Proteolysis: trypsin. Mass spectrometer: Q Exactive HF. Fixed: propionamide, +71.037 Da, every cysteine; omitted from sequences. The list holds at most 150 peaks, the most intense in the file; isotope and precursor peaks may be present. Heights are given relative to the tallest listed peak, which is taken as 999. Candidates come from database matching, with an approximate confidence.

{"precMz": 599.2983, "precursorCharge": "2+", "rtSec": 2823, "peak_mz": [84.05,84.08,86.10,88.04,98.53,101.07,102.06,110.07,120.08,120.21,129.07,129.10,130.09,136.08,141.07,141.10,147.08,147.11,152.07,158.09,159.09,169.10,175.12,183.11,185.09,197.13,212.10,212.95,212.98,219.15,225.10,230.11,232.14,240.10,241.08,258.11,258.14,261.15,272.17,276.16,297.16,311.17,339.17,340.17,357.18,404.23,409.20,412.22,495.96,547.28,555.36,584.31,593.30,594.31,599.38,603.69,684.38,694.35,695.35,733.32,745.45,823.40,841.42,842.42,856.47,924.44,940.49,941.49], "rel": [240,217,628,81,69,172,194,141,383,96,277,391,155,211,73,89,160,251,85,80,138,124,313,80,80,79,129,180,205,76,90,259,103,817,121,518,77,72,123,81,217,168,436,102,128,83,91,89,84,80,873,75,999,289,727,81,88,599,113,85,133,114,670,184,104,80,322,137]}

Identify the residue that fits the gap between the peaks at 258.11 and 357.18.
The interval measures 99.07 and matches valine (V), residue mass 99.07.

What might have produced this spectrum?
EQVFTPYTGR (prob. 99%)

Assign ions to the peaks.
175.12 (y_1 +R) | 232.14 (y_2 +G) | 593.30 (y_5 +PYT) | 297.16 (y_5^2) | 694.35 (y_6 +T) | 841.42 (y_7 +F) | 940.49 (y_8 +V) | 258.11 (b_2 +EQ) | 357.18 (b_3 +V) | 158.09 (y_1-NH3) | 823.40 (y_7-H2O) | 240.10 (b_2-H2O) | 241.08 (b_2-NH3) | 339.17 (b_3-H2O) | 102.06 (a_1) | 230.11 (a_2) | 84.05 (E-H2O immonium) | 101.07 (Q immonium) | 120.08 (F immonium) | 136.08 (Y immonium) | 340.17 (b_3-H2O iso1) | 594.31 (y_5 iso1) | 695.35 (y_6 iso1) | 842.42 (y_7 iso1) | 941.49 (y_8 iso1)

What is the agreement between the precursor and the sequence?
Calculation gives m/z 599.2986, hence an error of -0.5 ppm.

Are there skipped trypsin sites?
None.

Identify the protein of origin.
FAST kinase domain-containing protein 4 (TBRG4, Q3SZK4), residues 61 to 70.